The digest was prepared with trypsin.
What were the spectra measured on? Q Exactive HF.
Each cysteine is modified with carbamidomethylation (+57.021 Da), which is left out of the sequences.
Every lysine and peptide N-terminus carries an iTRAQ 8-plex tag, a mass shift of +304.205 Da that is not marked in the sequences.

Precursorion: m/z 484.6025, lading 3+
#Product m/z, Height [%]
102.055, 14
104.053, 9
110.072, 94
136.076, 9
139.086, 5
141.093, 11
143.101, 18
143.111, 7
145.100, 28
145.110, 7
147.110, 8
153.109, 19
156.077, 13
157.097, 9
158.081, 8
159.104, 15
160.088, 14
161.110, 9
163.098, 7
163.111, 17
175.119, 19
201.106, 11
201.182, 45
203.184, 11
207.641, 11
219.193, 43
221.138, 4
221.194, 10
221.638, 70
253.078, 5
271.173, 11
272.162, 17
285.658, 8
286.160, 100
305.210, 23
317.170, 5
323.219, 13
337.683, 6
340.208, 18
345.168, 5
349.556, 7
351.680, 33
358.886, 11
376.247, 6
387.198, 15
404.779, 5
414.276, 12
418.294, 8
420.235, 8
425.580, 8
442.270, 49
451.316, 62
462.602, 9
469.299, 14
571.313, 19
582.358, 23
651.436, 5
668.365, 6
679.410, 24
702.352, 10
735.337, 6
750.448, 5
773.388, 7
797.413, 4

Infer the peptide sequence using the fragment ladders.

For the precursor at m/z 484.6025 in charge state 3+, the neutral mass is 1450.786 Da.

y series, C-terminal end first, starting from the mass of water plus a proton (19.018):
y1 451.316: +432.298 = K(+304.21)
y2 582.358: +131.042 = M
y3 679.410: +97.052 = P
y4 750.448: +71.038 = A
Remaining mass between the last y ion and MH+: 701.34 = a gap, not read here

b series read N-terminus first; origin at a proton (1.007):
b1 442.270: +441.263 = H with the terminal +304.21
b2 571.313: +129.043 = E
b3 702.352: +131.039 = M
b4 773.388: +71.036 = A
From the last b ion to the whole peptide (MH+ - H2O): 660.39 = a gap, not read here

Match: HEMAPMK, calculated mass 1450.789 Da.

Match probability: 0.99
Interpreted peaks: y1 = 451.316 | y2 = 582.358 | y3 = 679.410 | y3 2+ = 340.208 | y4 = 750.448 | b1 = 442.270 | b1 2+ = 221.638 | b2 = 571.313 | b2 2+ = 286.160 | b3 = 702.352 | b3 2+ = 351.680 | b4 = 773.388 | b4 2+ = 387.198 | a1 = 414.276 | imm E = 102.055 | imm M = 104.053 | imm H = 110.072 | tag ion = 305.210